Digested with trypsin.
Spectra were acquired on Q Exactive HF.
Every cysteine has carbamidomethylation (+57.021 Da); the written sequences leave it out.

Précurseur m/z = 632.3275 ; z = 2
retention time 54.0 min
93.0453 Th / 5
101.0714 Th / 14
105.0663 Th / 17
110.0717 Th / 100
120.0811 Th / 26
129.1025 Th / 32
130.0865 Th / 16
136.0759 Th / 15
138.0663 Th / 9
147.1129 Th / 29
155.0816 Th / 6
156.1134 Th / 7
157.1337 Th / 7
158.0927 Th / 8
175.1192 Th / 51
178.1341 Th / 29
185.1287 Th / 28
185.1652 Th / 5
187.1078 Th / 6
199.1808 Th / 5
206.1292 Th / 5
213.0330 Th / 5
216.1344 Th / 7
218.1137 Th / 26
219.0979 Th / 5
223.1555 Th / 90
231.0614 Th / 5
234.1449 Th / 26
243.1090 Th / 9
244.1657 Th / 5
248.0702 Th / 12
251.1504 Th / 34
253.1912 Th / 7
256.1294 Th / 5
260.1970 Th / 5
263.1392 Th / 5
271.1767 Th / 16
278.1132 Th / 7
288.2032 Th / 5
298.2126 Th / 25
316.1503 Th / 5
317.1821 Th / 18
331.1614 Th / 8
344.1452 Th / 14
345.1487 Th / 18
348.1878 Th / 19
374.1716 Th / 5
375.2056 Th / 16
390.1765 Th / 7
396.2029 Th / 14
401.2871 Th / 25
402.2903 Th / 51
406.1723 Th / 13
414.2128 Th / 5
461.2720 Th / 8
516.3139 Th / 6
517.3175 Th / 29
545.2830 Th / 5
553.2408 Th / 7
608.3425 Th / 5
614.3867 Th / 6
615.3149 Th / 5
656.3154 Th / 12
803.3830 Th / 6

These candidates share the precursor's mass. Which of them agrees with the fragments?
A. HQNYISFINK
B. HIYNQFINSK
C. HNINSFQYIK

B: HIYNQFINSK. The counts of b and y ions that match are 3 for A, 9 for B and 2 for C.

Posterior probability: 0.99
Matched peaks:
| m/z | ion |
|---|---|
| 147.1129 | y1+ |
| 234.1449 | y2+ |
| 348.1878 | y3+ |
| 461.2720 | y4+ |
| 608.3425 | y5+ |
| 251.1504 | b2+ |
| 414.2128 | b3+ |
| 656.3154 | b5+ |
| 803.3830 | b6+ |
| 129.1025 | y1-H2O+ |
| 130.0865 | y1-NH3+ |
| 216.1344 | y2-H2O+ |
| 331.1614 | y3-NH3+ |
| 396.2029 | b3-H2O+ |
| 223.1555 | a2+ |
| 243.1090 | int(NQ) |
| 278.1132 | int(YN) |
| 375.2056 | int(FIN) |
| 390.1765 | int(NQF) |
| 406.1723 | int(YNQ) |
| 553.2408 | int(YNQF) |
| 101.0714 | imm. Q |
| 110.0717 | imm. H |
| 120.0811 | imm. F |
| 136.0759 | imm. Y |